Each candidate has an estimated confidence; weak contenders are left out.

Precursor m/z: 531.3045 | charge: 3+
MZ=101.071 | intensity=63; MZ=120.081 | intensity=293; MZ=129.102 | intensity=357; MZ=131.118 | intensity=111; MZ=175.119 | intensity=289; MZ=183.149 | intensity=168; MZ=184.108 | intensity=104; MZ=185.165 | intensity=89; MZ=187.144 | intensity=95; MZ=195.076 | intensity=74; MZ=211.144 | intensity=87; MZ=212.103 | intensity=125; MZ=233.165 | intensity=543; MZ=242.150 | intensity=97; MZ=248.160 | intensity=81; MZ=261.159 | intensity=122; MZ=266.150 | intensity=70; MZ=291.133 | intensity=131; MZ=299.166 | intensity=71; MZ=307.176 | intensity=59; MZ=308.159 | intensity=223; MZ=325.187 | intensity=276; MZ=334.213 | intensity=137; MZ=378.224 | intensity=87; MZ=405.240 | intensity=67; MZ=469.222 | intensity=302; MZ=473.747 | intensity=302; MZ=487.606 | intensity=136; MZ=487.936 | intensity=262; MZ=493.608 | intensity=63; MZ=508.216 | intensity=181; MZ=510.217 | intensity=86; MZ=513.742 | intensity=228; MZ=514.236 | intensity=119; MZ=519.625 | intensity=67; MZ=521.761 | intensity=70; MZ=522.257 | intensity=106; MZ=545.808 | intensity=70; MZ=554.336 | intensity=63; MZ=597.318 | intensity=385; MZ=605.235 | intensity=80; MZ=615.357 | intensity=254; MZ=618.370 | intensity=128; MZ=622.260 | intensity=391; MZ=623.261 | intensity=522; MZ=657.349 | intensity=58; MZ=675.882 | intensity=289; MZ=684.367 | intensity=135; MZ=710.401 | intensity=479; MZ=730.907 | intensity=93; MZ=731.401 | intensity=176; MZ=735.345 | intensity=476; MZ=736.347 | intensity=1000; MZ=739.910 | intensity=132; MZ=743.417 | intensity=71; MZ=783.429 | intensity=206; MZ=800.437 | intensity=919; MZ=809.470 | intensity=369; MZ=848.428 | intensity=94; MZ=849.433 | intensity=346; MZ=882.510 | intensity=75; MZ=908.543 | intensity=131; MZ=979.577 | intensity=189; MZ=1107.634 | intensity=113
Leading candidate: IQDKQAVVLKYMR (near certain)
Mods: none | Formula: C71H122N20O19S | Mass error: +0.1 ppm | Matched intensity: 30% | Backbone bonds with an ion: 11 of 12 | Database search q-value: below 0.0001 | Protein match: Uncharacterized protein (Amuc_0126, B2ULS6) | Species: Akkermansia muciniphila | Stretches of unproven order: Y11-M12
What each peak is: 101.071 Imm-Q; 175.119 y1; 242.150 b2; 299.166 y4++; 405.240 y6++; 469.222 y3; 493.608 y12+++; 545.808 y9-NH3++; 597.318 y4; 618.370 y10++; 675.882 y11++; 684.367 b6; 710.401 y5; 730.907 y12-H2O++; 731.401 y12-NH3++; 739.910 y12++; 783.429 b7; 809.470 y6; 882.510 b8; 908.543 y7; 979.577 y8; 1107.634 y9
Looks chimeric with: NPILNSMDR, charge 2, m/z 530.27; its peaks: 212.103 b2; 325.187 b3; 508.216 y4; 622.260 y5; 735.345 y6; 848.428 y7

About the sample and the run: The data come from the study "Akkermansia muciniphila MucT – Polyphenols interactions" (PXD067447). The biological material was derived from Akkermansia muciniphila ATCC BAA-835. Conditions of this sample: strain: MucT (ATCC BAA-835); material: cells; medium: basal medium; treatment: vehicle control; time: 21 h. Digestion: trypsin. Run on Orbitrap Exploris 480, fragmented with HCD.